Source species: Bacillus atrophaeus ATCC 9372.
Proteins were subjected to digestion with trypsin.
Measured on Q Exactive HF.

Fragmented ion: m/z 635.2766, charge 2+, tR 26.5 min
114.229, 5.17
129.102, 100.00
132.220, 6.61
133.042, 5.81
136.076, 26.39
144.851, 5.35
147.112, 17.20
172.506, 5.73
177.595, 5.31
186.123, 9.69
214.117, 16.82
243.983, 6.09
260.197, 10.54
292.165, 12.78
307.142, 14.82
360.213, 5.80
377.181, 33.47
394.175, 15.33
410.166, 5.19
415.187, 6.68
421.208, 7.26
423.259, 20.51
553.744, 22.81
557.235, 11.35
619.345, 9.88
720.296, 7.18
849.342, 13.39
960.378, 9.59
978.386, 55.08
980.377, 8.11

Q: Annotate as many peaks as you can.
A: y1-18 (129.102); imm C(cam) (133.042); imm Y (136.076); y1 (147.112); b2 (292.165); y2 (307.142); y3 (394.175); b3 (421.208); y8(2+) (553.744); y4 (557.235); y5 (720.296); y6 (849.342); y7-18 (960.378); y7 (978.386)

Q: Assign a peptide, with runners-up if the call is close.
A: YKEEYYSC[Carbamidomethyl]K
Chance of being right: 99%
Also possible: none